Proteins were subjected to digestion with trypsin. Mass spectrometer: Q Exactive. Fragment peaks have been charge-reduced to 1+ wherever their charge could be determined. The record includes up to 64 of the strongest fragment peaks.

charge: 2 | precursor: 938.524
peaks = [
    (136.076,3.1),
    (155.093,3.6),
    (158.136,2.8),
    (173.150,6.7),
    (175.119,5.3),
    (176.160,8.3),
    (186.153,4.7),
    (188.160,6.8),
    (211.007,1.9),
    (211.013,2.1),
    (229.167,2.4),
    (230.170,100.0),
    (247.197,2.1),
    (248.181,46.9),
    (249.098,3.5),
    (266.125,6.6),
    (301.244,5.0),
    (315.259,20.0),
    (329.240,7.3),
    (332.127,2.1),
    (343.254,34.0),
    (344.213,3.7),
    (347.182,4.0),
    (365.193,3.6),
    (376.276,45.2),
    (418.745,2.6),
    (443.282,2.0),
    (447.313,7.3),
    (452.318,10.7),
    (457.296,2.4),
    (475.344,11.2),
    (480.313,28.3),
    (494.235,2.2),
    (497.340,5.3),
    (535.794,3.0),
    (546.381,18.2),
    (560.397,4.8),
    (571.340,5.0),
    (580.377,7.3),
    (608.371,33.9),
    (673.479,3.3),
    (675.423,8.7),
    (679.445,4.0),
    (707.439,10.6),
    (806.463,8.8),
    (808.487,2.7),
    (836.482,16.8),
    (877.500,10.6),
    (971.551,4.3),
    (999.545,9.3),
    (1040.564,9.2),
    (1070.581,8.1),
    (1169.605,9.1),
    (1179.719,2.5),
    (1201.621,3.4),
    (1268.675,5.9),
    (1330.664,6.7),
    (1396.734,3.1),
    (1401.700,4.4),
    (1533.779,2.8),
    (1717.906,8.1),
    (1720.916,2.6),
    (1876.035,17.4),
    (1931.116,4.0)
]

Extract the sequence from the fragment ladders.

Precursor neutral mass is 1875.033 Da (m/z 938.524, charge state 2+).

y series, C-terminal residue first, counted from water plus a proton (19.018):
y1 376.276: +357.258 = K(+229.16)
y2 475.344: +99.068 = V
y3 546.381: +71.037 = A
y4 675.423: +129.042 = E
y5 806.463: +131.040 = M
y6 877.500: +71.037 = A
y7 1040.564: +163.064 = Y
y8 1169.605: +129.041 = E
y9 1268.675: +99.070 = V
y10 1396.734: +128.059 = Q
y11 1533.779: +137.045 = H
Mass difference, last y ion to MH+: 342.26 = L/I with the terminal +229.16

From a start of one proton (1.007), the b ions read from the N-terminal end:
b1 343.254: +342.247 = L/I with the terminal +229.16
b2 480.313: +137.059 = H
b3 608.371: +128.058 = Q
b4 707.439: +99.068 = V
b5 836.482: +129.043 = E
b6 999.545: +163.063 = Y
b7 1070.581: +71.036 = A
b8 1201.621: +131.040 = M
b9 1330.664: +129.043 = E
b10 1401.700: +71.036 = A
End of the b ladder to MH+ - H2O: 456.33 = possibly K(+229.16) + V (order not shown)

The peptide matched here is [TMT6plex]-LHQVEYAMEAVK[TMT6plex]; its mass is calculated as 1875.033 Da. Note that the steps do not separate L from I.

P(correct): 99%
Assigned peaks: y1 = 376.276, y2 = 475.344, y3 = 546.381, y4 = 675.423, y5 = 806.463, y6 = 877.500, y7 = 1040.564, y8 = 1169.605, y9 = 1268.675, y10 = 1396.734, y11 = 1533.779, b1 = 343.254, b2 = 480.313, b3 = 608.371, b4 = 707.439, b5 = 836.482, b6 = 999.545, b7 = 1070.581, b7(2+) = 535.794, b8 = 1201.621, b9 = 1330.664, b10 = 1401.700, a1 = 315.259, a2 = 452.318, a3 = 580.377, a4 = 679.445, a5 = 808.487, a6 = 971.551, precursor = 1876.035, int. HQ = 266.125, int. AME = 332.127, int. HQV = 365.193, int. HQVE = 494.235, imm(Y) = 136.076, whole tag = 230.170